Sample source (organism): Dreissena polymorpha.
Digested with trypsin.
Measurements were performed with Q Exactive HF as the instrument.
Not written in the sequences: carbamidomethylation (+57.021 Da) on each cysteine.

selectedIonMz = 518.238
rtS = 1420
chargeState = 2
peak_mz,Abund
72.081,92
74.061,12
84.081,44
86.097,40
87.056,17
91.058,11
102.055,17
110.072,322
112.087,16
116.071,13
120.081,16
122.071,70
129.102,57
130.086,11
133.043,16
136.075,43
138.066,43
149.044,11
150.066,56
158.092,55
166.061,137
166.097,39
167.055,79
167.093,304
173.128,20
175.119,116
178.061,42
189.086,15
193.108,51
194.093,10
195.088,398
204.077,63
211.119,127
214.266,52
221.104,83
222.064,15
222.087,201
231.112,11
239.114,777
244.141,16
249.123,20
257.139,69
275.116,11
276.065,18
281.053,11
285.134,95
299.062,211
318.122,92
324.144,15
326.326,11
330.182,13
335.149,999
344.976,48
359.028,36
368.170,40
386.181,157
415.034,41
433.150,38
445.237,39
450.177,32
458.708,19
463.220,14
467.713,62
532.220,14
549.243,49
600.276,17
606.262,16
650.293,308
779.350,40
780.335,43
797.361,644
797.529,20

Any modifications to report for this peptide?
The answer is no.

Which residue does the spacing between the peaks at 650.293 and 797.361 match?
Here the gap is 147.068, a match for phenylalanine (F) with its residue mass of 147.068.

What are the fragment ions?
175.119 y1 +R, 335.149 y2 +C, 450.177 y3 +D, 549.243 y4 +V, 650.293 y5 +T, 797.361 y6 +F, 467.713 y7^2 +H, 239.114 b2 +TH, 386.181 b3 +F, 158.092 y1-NH3, 318.122 y2-NH3, 433.150 y3-NH3, 532.220 y4-NH3, 779.350 y6-H2O, 780.335 y6-NH3, 458.708 y7-H2O^2, 221.104 b2-H2O, 368.170 b3-H2O, 74.061 a1, 211.119 a2, 231.112 internal FT-H2O, 249.123 internal FT, 257.139 internal HF-CO, 276.065 internal DC, 285.134 internal HF, 463.220 internal FTVD, 72.081 immonium V, 110.072 immonium H, 112.087 immonium R-NH3, 120.081 immonium F, 133.043 immonium C(cam)

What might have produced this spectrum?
{"THFTVDCR": "99%"}

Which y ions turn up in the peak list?
y1, y2, y3, y4, y5, y6 and y7.